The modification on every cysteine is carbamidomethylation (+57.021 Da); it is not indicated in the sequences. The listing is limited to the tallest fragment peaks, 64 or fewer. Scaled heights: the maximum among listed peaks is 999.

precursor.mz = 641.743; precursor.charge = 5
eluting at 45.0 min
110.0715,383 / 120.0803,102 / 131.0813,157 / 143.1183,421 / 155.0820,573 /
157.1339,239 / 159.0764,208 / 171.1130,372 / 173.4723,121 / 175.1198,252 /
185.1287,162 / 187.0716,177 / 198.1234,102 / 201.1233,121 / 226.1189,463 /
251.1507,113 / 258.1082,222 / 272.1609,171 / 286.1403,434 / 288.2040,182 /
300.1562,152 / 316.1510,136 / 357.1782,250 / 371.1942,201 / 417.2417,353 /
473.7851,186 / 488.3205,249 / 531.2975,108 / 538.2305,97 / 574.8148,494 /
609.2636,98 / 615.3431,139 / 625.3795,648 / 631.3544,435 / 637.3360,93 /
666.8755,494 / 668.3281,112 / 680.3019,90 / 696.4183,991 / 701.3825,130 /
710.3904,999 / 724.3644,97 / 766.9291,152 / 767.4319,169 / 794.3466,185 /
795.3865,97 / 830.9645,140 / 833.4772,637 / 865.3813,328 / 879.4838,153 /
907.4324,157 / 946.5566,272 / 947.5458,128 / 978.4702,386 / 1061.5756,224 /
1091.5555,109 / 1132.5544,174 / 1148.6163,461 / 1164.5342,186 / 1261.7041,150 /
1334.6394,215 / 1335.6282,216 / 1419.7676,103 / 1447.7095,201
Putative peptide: VADALANAAGHLDDLPGALSALSDLHAHK[Lactyl]LR
Probability correct: 0.90
Modifications: lactylation on K29
Chemical formula: C139H226N42O45
Calculated mass: 3203.6687 Da
Share of listed intensity explained: 83%
Backbone bonds with an ion: 19 of 30
Observed mass: 3203.679 Da
Order not fixed by the main ion series: V1-A2, L5-D14, G17-A18
Fragment assignments:
110.0715,383 "immonium H" / 120.0803,102 "unknown" / 131.0813,157 "internal-SA-CO" / 143.1183,421 "a2" / 155.0820,573 "internal-PG" /
157.1339,239 "internal-AL-CO" / 159.0764,208 "internal-SA" / 171.1130,372 "b2" / 173.4723,121 "unknown" / 175.1198,252 "y1" /
185.1287,162 "internal-AL" / 187.0716,177 "internal-AD" / 198.1234,102 "unknown" / 201.1233,121 "internal-LS" / 226.1189,463 "internal-PGA" /
251.1507,113 "internal-HL" / 258.1082,222 "internal-ADA" / 272.1609,171 "internal-ALS" / 286.1403,434 "b3" / 288.2040,182 "y2" /
300.1562,152 "internal-DAL" / 316.1510,136 "internal-LSD" / 357.1782,250 "b4" / 371.1942,201 "internal-ADAL" / 417.2417,353 "y6++" /
473.7851,186 "y7++" / 488.3205,249 "y3" / 531.2975,108 "y8++" / 538.2305,97 "unknown" / 574.8148,494 "y9++" /
609.2636,98 "unknown" / 615.3431,139 "unknown" / 625.3795,648 "y4" / 631.3544,435 "y10++" / 637.3360,93 "b7-H2O" /
666.8755,494 "y11++" / 668.3281,112 "unknown" / 680.3019,90 "unknown" / 696.4183,991 "y5" / 701.3825,130 "y12-H2O++" /
710.3904,999 "y12++" / 724.3644,97 "b15++" / 766.9291,152 "y13++" / 767.4319,169 "y13++ isotope" / 794.3466,185 "unknown" /
795.3865,97 "unknown" / 830.9645,140 "y15++" / 833.4772,637 "y6" / 865.3813,328 "unknown" / 879.4838,153 "y16++" /
907.4324,157 "unknown" / 946.5566,272 "y7" / 947.5458,128 "unknown" / 978.4702,386 "unknown" / 1061.5756,224 "y8" /
1091.5555,109 "unknown" / 1132.5544,174 "unknown" / 1148.6163,461 "y9" / 1164.5342,186 "unknown" / 1261.7041,150 "y10" /
1334.6394,215 "b14" / 1335.6282,216 "unknown" / 1419.7676,103 "y12" / 1447.7095,201 "b15"

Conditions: The sample originates from Mus musculus. Enzymatic digestion was performed using trypsin. Data were collected with HCD fragmentation on Q Exactive Plus.